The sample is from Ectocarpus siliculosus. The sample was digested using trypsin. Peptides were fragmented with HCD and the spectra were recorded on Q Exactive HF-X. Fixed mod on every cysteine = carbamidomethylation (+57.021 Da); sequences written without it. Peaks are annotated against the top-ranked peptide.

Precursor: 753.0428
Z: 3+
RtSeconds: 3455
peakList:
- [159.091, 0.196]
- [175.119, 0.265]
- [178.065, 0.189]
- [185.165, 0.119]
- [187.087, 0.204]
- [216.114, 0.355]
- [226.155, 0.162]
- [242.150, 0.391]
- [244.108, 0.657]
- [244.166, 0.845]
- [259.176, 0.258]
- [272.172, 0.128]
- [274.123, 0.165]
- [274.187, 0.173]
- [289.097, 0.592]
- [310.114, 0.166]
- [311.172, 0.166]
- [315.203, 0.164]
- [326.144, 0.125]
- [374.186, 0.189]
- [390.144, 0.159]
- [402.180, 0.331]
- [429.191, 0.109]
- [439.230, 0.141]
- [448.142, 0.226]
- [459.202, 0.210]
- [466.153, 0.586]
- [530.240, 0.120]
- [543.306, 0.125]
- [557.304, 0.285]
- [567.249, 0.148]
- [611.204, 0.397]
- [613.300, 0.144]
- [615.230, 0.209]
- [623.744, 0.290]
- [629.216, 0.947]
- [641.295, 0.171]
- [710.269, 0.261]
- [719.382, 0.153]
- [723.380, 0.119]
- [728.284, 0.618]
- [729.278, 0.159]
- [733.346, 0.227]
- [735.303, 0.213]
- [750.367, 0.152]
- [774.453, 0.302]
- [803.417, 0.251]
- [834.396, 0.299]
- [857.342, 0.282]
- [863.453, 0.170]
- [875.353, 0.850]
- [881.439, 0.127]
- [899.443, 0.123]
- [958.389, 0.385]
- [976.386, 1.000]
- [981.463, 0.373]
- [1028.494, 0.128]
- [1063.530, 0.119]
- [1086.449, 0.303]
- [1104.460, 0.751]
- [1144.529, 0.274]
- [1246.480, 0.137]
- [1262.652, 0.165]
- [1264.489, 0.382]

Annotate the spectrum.
y1 +R = 175.119, y2 +V = 274.187, y7 = 733.346, y8 +T = 834.396, y9 +F = 981.463, y10 +Y = 1144.529, y11++ +H = 641.295, b4 = 429.191, b7 +ALH = 750.367, b8 +L = 863.453, b10++ +IH = 557.304, b3-H2O = 274.123

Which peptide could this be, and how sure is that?
1. AGYHALHLIHYFTSGADEVR (99%)

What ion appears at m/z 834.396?
m/z: 834.396 | Ion: y8 | Description: the last 8 residues (TSGADEVR), charge 1+

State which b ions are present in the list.
b4, b7, b8 and b10.

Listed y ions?
y1, y2, y7, y8, y9, y10 and y11.

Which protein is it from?
Obg-like ATPase 1 (OLA1, D8LSE9), residues 300 to 319.